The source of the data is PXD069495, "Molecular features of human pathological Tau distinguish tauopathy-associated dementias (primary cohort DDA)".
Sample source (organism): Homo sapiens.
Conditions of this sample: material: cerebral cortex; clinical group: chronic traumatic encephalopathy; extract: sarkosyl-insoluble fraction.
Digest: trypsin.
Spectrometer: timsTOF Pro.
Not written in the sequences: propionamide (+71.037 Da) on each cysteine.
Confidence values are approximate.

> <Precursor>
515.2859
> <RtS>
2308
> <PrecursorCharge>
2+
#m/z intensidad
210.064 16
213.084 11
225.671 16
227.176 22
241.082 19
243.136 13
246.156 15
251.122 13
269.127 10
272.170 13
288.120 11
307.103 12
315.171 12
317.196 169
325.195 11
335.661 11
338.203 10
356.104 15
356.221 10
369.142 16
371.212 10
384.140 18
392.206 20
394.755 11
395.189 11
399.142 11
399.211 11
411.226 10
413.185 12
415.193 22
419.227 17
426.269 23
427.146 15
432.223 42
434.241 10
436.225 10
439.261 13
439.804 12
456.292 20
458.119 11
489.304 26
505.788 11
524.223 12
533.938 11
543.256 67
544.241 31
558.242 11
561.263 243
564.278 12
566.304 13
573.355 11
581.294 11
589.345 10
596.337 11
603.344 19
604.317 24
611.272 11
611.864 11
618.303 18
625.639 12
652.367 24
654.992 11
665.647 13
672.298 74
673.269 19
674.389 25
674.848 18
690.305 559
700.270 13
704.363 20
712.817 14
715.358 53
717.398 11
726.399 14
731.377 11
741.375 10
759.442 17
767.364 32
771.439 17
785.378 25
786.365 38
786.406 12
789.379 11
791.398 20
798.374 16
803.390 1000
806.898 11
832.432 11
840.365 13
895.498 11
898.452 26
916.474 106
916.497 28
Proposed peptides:
#1 LLLEEDAAR (99%)
Molecular formula: C44H76N12O16
Theoretical neutral mass: 1028.5502 Da
Backbone bonds with an ion: 7 of 8
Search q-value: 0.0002
Protein: Inositol polyphosphate-4-phosphatase type I A (INPP4A, Q96PE3)
Species: Homo sapiens
Residues whose order the peaks leave open: A8-R9
Annotated peaks:
246.156 → y2 +AR
317.196 → y3 +A
432.223 → y4 +D
561.263 → y5 +E
690.305 → y6 +E
803.390 → y7 +L
916.474 → y8 +L
227.176 → b2 +LL
415.193 → y4-NH3
543.256 → y5-H2O
544.241 → y5-NH3
672.298 → y6-H2O
785.378 → y7-H2O
786.365 → y7-NH3
243.136 → int LE
356.221 → int LLE